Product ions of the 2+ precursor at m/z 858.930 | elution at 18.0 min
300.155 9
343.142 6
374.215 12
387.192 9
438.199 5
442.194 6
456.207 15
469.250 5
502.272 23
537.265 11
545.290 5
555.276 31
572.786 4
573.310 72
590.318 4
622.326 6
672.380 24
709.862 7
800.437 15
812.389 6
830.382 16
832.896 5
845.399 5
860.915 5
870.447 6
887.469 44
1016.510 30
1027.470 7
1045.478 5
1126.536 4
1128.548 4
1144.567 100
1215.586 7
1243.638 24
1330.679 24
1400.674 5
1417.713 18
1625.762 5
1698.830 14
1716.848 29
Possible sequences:
1. DALSSVQESQVAQQAR [firm]
Molecular formula: C69H117N23O28; Matched intensity: 69%; Cleavages seen: 11 of 15; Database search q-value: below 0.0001; Protein: Apolipoprotein C-III (APOC3, P02656); Protein's organism: Homo sapiens; Measured neutral mass: 1715.845 Da; Residues whose order the peaks leave open: D1-L3, Q14-R16
Identified fragments:
b3 300.155
y3 374.215
b4 387.192
b5-H2O 456.207
y4 502.272
b6-H2O 555.276
y10^2+ 572.786
y5 573.310
y11^2+ 622.326
y6 672.380
y7 800.437
b8 830.382
y8-NH3 870.447
y8 887.469
y9 1016.510
b10-H2O 1027.470
b10 1045.478
b11-H2O 1126.536
b12 1215.586
y11 1243.638
y12 1330.679
y13-NH3 1400.674
y13 1417.713
prec 1716.848

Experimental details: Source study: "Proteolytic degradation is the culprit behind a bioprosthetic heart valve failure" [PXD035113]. Sample source (organism): Homo sapiens. The peptides come from proteins digested with trypsin. Acquisition instrument: maXis.